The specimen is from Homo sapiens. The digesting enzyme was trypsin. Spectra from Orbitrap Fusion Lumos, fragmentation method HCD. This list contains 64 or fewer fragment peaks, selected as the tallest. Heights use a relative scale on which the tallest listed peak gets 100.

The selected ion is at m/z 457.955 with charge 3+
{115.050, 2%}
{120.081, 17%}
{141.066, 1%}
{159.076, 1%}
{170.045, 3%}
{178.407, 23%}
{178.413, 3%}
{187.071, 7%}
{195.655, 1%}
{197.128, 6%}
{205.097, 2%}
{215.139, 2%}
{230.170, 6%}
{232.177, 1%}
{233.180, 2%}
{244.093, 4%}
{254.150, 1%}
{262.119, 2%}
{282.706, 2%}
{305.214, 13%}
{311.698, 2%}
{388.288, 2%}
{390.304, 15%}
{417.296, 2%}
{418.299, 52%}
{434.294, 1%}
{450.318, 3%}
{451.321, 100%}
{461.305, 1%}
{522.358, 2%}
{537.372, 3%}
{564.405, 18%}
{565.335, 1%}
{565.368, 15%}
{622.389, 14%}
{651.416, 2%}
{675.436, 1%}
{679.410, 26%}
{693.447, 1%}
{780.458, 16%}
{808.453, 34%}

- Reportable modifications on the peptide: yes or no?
  Yes, report a TMTpro tag on the N-terminus and a TMTpro tag on K7.

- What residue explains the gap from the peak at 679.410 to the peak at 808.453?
  The observed gap, 129.043, agrees with the residue mass of glutamate (E), 129.043.

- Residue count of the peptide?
  7 residues.

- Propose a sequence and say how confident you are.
  (tmtpro)-IFGGEIK(tmtpro) (secure, 99%)

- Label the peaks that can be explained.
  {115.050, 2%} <int(GG)>
{120.081, 17%} <immonium F>
{141.066, 1%} <?>
{159.076, 1%} <int(GE-CO)>
{170.045, 3%} <?>
{178.407, 23%} <?>
{178.413, 3%} <?>
{187.071, 7%} <int(GE)>
{195.655, 1%} <?>
{197.128, 6%} <?>
{205.097, 2%} <int(FG)>
{215.139, 2%} <?>
{230.170, 6%} <?>
{232.177, 1%} <?>
{233.180, 2%} <?>
{244.093, 4%} <int(GGE)>
{254.150, 1%} <?>
{262.119, 2%} <int(FGG)>
{282.706, 2%} <y2^2>
{305.214, 13%} <cleaved tag>
{311.698, 2%} <?>
{388.288, 2%} <?>
{390.304, 15%} <a1>
{417.296, 2%} <?>
{418.299, 52%} <b1>
{434.294, 1%} <y1-NH3>
{450.318, 3%} <?>
{451.321, 100%} <y1>
{461.305, 1%} <?>
{522.358, 2%} <?>
{537.372, 3%} <a2>
{564.405, 18%} <y2>
{565.335, 1%} <?>
{565.368, 15%} <b2>
{622.389, 14%} <b3>
{651.416, 2%} <a4>
{675.436, 1%} <y3-H2O>
{679.410, 26%} <b4>
{693.447, 1%} <y3>
{780.458, 16%} <a5>
{808.453, 34%} <b5>

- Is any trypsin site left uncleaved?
  Zero missed sites.

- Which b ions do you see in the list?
  b1, b2, b3, b4 and b5.

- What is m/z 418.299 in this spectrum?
  That's b1 at m/z 418.299, in other words the first residue (I), charge 1+.